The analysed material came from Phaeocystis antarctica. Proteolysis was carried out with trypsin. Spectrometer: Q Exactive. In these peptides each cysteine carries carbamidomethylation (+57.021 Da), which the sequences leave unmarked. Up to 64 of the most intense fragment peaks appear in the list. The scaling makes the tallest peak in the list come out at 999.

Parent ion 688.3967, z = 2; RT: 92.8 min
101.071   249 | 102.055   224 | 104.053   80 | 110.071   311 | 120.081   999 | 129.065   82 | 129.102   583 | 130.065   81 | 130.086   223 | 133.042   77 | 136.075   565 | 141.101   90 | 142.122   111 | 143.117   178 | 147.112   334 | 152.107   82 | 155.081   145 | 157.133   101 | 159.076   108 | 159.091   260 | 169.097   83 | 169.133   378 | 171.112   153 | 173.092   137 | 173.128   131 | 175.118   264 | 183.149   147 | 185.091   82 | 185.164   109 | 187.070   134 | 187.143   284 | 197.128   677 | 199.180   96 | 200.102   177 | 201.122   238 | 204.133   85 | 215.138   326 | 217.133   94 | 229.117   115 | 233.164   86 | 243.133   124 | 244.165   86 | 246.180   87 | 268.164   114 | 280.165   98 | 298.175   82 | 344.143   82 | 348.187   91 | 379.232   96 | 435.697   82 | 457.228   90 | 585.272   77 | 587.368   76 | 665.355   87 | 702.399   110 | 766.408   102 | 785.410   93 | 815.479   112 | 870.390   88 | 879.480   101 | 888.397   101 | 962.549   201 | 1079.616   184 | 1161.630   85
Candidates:
* LTAQFLDLDIVK, probability 99%
Modifications: none
Calculated monoisotopic mass: 1374.7759 Da
Matched intensity: 42%
Backbone bonds with an ion: 7 of 11
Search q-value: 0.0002
Protein's organism: Phaeocystis antarctica
Order taken from the database: L1-T2, A3-Q4, L8-I10
Assigned peaks:
120.081  immonium F
197.128  b2-H2O
129.102  y1-H2O
147.112  y1
215.138  b2
187.143  a2
101.071  immonium Q
130.086  y1-NH3
962.549  y8
268.164  b3-H2O
815.479  y7
702.399  y6
457.228  internal LDLD
246.180  y2
1161.630  y10
344.143  internal DLD
587.368  y5